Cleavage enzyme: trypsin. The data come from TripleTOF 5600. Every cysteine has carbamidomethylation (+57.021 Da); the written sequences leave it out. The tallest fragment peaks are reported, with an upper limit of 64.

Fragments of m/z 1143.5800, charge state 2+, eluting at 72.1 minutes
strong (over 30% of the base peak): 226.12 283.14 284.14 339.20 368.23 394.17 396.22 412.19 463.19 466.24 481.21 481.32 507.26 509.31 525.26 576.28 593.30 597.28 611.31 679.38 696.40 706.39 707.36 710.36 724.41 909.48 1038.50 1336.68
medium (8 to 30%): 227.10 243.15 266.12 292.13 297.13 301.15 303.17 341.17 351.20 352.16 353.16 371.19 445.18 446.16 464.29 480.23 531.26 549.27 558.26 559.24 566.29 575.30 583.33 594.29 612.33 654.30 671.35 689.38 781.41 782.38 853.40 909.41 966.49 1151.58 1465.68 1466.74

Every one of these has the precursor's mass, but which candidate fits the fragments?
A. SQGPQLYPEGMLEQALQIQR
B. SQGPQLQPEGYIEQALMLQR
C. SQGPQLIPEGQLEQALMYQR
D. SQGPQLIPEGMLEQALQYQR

C, SQGPQLIPEGQLEQALMYQR. b and y ions matched: 2 for A, 2 for B, 11 for C and 7 for D.

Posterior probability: 0.99
Annotated peaks:
y2 303.17
int. PQL 339.20
b4-H2O 352.16
y3 466.24
b5-NH3 481.21
int. PEGQL 525.26
b6-H2O 593.30
b6-NH3 594.29
y4 597.28
b6 611.31
int. PEGQLE 654.30
b7-H2O 706.39
b7-NH3 707.36
y5 710.36
b7 724.41
y6 781.41
y8 1038.50
y9 1151.58
y11 1336.68
y12 1465.68